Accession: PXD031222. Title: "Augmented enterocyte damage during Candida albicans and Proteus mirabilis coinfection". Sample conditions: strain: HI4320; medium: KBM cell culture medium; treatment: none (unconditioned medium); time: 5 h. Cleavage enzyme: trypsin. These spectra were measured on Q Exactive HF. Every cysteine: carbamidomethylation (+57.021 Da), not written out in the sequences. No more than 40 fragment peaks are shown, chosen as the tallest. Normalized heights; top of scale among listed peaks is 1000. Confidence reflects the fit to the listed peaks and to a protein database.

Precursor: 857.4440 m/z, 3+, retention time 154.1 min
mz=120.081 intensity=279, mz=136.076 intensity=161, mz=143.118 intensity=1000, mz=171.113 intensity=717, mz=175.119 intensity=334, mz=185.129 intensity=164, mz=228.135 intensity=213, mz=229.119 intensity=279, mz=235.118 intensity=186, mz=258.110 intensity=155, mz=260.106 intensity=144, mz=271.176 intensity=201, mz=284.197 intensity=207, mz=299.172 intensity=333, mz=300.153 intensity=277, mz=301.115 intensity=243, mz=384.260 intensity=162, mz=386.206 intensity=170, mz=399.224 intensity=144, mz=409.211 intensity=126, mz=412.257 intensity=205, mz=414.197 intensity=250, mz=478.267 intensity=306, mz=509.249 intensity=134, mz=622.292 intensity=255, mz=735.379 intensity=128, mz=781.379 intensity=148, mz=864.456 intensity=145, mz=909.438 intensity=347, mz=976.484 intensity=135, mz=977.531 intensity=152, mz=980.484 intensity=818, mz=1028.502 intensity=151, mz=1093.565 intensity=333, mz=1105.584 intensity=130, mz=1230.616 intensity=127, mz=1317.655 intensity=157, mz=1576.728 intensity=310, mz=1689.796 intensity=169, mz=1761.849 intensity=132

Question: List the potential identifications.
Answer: AVLDAGGLIALGSDSHIASSLGNFER [almost certain, 99%]

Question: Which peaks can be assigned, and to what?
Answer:
| m/z | ion |
|---|---|
| 175.119 | y(1) |
| 622.292 | y(5) |
| 735.379 | y(6) |
| 909.438 | y(8) |
| 980.484 | y(9) |
| 1093.565 | y(10) |
| 1230.616 | y(11) |
| 1317.655 | y(12) |
| 1576.728 | y(15) |
| 171.113 | b(2) |
| 284.197 | b(3) |
| 399.224 | b(4) |
| 143.118 | a(2) |
| 185.129 | int. IA |
| 228.135 | int. GGL |
| 229.119 | int. LD |
| 299.172 | int. AGGL |
| 300.153 | int. LDA |
| 301.115 | int. DAGG |
| 120.081 | immonium F |

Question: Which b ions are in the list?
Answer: b2, b3 and b4.